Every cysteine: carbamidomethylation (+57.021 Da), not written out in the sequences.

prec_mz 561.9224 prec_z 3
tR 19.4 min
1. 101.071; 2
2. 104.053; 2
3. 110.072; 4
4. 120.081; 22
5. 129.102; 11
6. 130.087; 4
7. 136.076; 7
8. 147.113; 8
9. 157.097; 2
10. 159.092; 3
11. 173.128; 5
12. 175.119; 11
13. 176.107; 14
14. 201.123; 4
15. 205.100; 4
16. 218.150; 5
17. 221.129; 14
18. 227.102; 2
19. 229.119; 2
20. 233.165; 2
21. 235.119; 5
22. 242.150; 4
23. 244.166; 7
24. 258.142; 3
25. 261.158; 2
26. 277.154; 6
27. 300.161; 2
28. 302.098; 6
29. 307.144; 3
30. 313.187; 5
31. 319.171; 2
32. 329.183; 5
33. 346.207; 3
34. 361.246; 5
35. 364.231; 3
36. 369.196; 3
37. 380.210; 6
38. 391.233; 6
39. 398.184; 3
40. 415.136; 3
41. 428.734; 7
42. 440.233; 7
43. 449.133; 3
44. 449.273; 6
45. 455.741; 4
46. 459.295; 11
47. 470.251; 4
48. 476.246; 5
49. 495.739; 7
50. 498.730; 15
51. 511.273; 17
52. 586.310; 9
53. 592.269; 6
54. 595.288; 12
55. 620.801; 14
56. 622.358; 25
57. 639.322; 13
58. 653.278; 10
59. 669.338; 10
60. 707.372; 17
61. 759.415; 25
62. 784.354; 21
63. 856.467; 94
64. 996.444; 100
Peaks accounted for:
101.071: immonium Q
104.053: immonium M
110.072: immonium H
120.081: immonium F
129.102: y1-H2O
130.087: y1-NH3
136.076: immonium Y
147.113: y1
201.123: y2-NH3
218.150: y2
221.129: a2
302.098: internal DGE
313.187: internal LQA
329.183: y3-NH3
346.207: y3
380.210: y6++
398.184: internal PHY
428.734: y7++
449.133: internal DGEM(+15.99)
459.295: y4
595.288: y10++
622.358: y5
639.322: internal PHYLQ
759.415: y6
856.467: y7
Peptide call: FTMDGEM(+15.99)PHYLQAK
P(correct): 80%
Close rivals: FTM(+15.99)DGEMPHYLQAK, probability 20%
Neutral mass: 1682.745 Da

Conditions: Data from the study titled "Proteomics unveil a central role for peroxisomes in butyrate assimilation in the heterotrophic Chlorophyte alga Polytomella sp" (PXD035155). The material is from Polytomella sp. SAG 198.80. Experimental condition: strain: SAG 198.80; material: cells; medium: HAP medium with acetate (1 gC/L); time: exponential growth phase. Protease for the digest: trypsin. Data acquired on Q Exactive HF.